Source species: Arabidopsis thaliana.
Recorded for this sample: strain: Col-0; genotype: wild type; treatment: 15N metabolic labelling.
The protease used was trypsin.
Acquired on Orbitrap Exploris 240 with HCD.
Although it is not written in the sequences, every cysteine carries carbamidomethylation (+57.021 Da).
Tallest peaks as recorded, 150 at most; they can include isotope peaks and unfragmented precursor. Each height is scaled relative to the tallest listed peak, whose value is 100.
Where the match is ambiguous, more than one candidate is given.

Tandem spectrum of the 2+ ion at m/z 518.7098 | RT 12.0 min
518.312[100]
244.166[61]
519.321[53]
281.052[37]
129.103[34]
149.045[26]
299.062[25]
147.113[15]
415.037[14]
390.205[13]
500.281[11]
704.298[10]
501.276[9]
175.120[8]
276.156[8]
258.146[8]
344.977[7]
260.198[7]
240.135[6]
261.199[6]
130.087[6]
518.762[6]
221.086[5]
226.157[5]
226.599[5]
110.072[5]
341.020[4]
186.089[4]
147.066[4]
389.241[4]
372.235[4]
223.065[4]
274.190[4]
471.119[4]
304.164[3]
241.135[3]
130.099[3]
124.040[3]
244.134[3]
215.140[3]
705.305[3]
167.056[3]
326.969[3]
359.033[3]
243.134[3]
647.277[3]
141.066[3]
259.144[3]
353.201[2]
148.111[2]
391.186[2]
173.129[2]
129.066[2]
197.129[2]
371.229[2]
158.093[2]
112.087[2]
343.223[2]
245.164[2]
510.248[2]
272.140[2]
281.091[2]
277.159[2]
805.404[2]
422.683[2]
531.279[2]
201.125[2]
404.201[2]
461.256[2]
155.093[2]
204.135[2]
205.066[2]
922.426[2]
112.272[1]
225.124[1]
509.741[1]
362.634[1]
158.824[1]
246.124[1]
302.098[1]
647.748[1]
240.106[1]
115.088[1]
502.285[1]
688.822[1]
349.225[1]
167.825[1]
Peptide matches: {"GAGM(+15.99)GGGNDER": "90%"}
Elemental formula: C37H61N15O18S
Error: +1.0 ppm
Intensity explained: 6%
Bond coverage: 6 of 10
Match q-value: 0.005
Measured neutral mass: 1035.405 Da
Order not fixed by the main ion series: G1-A2, G6-D9
Peak labels: y7 at 704.298, y1 at 175.120, b3 at 186.089, y2 at 304.164, y7 isotope at 705.305, y6 at 647.277, b2 at 129.066, a3 at 158.093, imm R-NH3 at 112.087